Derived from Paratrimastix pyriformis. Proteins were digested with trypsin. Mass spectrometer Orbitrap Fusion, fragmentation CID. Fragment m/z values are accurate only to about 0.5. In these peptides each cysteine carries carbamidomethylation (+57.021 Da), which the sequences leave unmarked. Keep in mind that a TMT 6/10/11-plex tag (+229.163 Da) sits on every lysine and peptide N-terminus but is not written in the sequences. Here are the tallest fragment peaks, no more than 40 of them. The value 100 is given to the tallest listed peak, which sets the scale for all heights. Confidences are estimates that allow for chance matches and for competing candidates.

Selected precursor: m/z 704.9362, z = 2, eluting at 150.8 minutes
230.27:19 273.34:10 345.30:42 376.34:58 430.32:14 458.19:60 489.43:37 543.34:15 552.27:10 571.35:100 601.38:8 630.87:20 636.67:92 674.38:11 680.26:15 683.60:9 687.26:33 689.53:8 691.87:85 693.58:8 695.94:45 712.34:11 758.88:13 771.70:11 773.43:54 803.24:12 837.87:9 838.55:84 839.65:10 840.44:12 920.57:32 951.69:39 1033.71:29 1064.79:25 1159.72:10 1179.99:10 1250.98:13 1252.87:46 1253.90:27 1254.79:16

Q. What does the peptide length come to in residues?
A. It contains 8 residues.

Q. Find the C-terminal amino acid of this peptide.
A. Residue: lysine (K).

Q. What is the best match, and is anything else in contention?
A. DLIMAFLK, confident, 99%

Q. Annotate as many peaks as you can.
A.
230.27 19 ?
273.34 10 ?
345.30 42 b1
376.34 58 y1
430.32 14 a2
458.19 60 b2
489.43 37 y2
543.34 15 a3
552.27 10 ?
571.35 100 b3
601.38 8 ?
630.87 20 ?
636.67 92 y3
674.38 11 ?
680.26 15 ?
683.60 9 ?
687.26 33 ?
689.53 8 y4-H2O
691.87 85 ?
693.58 8 ?
695.94 45 p-H2O²⁺
712.34 11 ?
758.88 13 ?
771.70 11 ?
773.43 54 b5
803.24 12 ?
837.87 9 ?
838.55 84 y5
839.65 10 y5 iso1
840.44 12 ?
920.57 32 b6
951.69 39 y6
1033.71 29 b7
1064.79 25 y7
1159.72 10 ?
1179.99 10 ?
1250.98 13 ?
1252.87 46 ?
1253.90 27 ?
1254.79 16 ?

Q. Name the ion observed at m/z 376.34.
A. m/z 376.34 is y1: the last residue (K), charge 1+.

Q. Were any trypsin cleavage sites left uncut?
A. None were missed.